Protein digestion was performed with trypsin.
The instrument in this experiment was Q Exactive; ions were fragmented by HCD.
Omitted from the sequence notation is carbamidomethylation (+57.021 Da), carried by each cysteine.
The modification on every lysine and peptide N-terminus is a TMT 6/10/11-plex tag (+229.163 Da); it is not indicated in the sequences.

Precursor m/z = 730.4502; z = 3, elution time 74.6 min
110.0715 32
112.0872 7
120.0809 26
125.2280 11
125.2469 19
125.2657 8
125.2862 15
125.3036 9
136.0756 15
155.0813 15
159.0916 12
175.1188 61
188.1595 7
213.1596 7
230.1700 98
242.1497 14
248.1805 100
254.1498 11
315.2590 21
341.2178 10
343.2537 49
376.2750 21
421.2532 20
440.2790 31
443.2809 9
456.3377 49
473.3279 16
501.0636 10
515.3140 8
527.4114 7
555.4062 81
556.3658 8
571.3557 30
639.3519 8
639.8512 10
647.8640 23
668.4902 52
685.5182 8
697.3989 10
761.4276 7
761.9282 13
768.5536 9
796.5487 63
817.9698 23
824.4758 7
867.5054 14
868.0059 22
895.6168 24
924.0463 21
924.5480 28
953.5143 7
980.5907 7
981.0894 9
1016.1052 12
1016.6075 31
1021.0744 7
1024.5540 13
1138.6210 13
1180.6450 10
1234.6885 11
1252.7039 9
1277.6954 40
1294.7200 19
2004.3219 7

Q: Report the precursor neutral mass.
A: Take the m/z, subtract 1.00728, multiply what remains by 3, and you get 2188.329 Da.

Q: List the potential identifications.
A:
  LLVLQVPGVAENRPSVLR (confidence 99%)

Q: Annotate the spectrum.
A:
175.1188 y1
571.3557 y5
421.2532 y7++
1294.7200 y12
647.8640 y12++
697.3989 y13++
761.4276 y14++
817.9698 y15++
867.5054 y16++
924.0463 y17++
343.2537 b1
456.3377 b2
555.4062 b3
668.4902 b4
796.5487 b5
895.6168 b6
824.4758 y7-NH3
953.5143 y8-NH3
1024.5540 y9-NH3
1180.6450 y11-NH3
1277.6954 y12-NH3
639.3519 y12-NH3++
315.2590 a1
527.4114 a3
768.5536 a5
155.0813 int. PG
213.1596 int. LV
242.1497 int. LQ
254.1498 int. VPG
341.2178 int. VLQ
112.0872 R-NH3 immonium
230.1700 tag ion
639.8512 y12-NH3++ 13C
761.9282 y14++ 13C
868.0059 y16++ 13C
924.5480 y17++ 13C

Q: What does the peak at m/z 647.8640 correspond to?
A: What appears at m/z 647.8640 is y12++, namely the last 12 residues (PGVAENRPSVLR), charge 2+.

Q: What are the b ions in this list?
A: b1, b2, b3, b4, b5 and b6.